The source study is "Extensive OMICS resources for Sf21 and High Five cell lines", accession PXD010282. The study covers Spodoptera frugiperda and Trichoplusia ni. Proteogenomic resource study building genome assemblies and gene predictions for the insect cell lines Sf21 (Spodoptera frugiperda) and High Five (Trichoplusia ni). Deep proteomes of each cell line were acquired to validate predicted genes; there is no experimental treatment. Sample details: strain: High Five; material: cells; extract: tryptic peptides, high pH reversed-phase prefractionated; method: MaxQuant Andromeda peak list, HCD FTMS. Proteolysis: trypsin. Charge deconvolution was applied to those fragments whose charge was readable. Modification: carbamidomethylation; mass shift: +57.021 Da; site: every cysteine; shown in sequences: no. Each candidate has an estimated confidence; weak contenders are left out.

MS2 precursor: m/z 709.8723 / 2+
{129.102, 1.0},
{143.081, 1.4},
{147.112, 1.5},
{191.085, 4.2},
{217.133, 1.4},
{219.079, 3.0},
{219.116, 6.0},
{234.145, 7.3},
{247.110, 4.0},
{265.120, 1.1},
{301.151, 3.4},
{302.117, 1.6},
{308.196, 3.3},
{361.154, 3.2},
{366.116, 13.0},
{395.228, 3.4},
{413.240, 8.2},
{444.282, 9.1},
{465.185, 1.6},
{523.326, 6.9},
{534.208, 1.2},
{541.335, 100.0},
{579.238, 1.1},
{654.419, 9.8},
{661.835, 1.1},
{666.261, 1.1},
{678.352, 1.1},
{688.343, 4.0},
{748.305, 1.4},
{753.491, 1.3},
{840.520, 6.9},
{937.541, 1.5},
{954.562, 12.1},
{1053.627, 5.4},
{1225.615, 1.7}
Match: SMM[Oxidation]VNSVIPPLSK
Confidence in the match: 95%
Mods: oxidation on M3 | Calculated monoisotopic mass: 1417.7309 Da | Mass error: -0.6 ppm | Bond coverage: 10 of 12 | Protein match: Nucleoporin Nup43 (LOC113496447, A0A7E5VT44) | Taxon: Trichoplusia ni | Measured neutral mass: 1417.730 Da | Residues whose order the peaks leave open: S1-M2, P10-L11
Interpreted peaks:
{129.102, 1.0} = y1-H2O,
{143.081, 1.4} = ?,
{147.112, 1.5} = y1,
{191.085, 4.2} = a2,
{217.133, 1.4} = ?,
{219.079, 3.0} = b2,
{219.116, 6.0} = internal M[Oxidation]V-CO,
{234.145, 7.3} = y2,
{247.110, 4.0} = internal M[Oxidation]V,
{265.120, 1.1} = ?,
{301.151, 3.4} = internal VNS,
{302.117, 1.6} = b3-CH4SO,
{308.196, 3.3} = internal IPP,
{361.154, 3.2} = internal M[Oxidation]VN,
{366.116, 13.0} = b3,
{395.228, 3.4} = internal PPLS,
{413.240, 8.2} = ?,
{444.282, 9.1} = y4,
{465.185, 1.6} = b4,
{523.326, 6.9} = y5-H2O,
{534.208, 1.2} = ?,
{541.335, 100.0} = y5,
{579.238, 1.1} = ?,
{654.419, 9.8} = y6,
{661.835, 1.1} = ?,
{666.261, 1.1} = b6,
{678.352, 1.1} = ?,
{688.343, 4.0} = ?,
{748.305, 1.4} = b7-NH3,
{753.491, 1.3} = y7,
{840.520, 6.9} = y8,
{937.541, 1.5} = y9-NH3,
{954.562, 12.1} = y9,
{1053.627, 5.4} = y10,
{1225.615, 1.7} = ?